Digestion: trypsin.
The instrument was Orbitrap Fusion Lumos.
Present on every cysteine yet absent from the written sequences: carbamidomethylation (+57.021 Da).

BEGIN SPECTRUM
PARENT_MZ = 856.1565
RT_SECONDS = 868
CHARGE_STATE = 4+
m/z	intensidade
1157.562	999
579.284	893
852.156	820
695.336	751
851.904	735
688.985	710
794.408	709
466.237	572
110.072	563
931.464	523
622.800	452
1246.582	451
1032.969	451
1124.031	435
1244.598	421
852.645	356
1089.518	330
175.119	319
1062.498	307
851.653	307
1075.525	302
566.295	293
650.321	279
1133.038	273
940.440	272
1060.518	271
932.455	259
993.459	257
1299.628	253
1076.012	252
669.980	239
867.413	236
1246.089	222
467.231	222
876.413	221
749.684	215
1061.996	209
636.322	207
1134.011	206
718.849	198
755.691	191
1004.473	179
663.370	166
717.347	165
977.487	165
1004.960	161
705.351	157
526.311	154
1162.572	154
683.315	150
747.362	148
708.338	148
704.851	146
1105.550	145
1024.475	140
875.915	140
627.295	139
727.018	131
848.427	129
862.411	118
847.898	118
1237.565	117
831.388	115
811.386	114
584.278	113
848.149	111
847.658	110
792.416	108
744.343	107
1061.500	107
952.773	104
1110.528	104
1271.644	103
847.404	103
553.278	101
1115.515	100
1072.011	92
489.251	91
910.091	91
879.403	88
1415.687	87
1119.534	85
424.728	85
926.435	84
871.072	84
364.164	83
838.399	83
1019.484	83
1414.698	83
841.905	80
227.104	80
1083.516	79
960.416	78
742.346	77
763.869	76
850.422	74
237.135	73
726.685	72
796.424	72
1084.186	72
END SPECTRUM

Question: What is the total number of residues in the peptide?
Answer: Number of residues: 29.

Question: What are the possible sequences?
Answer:
#1 RQQLHGQEQGHHGQEEQGLSPEHVEVYER: 0.99

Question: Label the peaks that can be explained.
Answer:
110.072 immonium H
175.119 y1
227.104 PE internal
237.135 HV internal
364.164 PEH internal
424.728 b7^2+
466.237 y7^2+
467.231 y3
489.251 b8^2+
526.311 b4
553.278 b9^2+
566.295 y4
579.284 y9^2+
584.278 b15^3+
622.800 y10^2+
627.295 b16^3+
650.321 b11^2+
663.370 b5
669.980 b17^3+
688.985 b18^3+
695.336 y5
708.338 y18^3+
718.849 b12^2+
726.685 b19^3+
727.018 b19^3+ isotope
747.362 b13^2+
755.691 b20^3+
794.408 y6
811.386 b14^2+
851.653 p-H2O^4+
851.904 p-NH3^4+
852.156 p-NH3^4+ isotope
875.915 b15^2+
876.413 b15^2+ isotope
931.464 y7
940.440 b16^2+
952.773 b25^3+
977.487 b8
993.459 y17^2+
1004.473 b17^2+
1024.475 b18-NH3^2+
1032.969 b18^2+
1060.518 y8
1061.996 y18^2+
1062.498 y18^2+ isotope
1089.518 b19^2+
1105.550 b9
1124.031 b20-H2O^2+
1133.038 b20^2+
1157.562 y9
1162.572 b10
1237.565 b22-NH3^2+
1244.598 y10
1246.089 b22^2+
1246.582 b22^2+ isotope
1271.644 a11
1299.628 b11
1414.698 y12

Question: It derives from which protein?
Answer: Protamine-2 (PRM2, P04554), residues 18 to 46.

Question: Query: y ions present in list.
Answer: y1, y3, y4, y5, y6, y7, y8, y9, y10, y12, y17 and y18.

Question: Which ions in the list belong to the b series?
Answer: b4, b5, b7, b8, b9, b10, b11, b12, b13, b14, b15, b16, b17, b18, b19, b20, b22 and b25.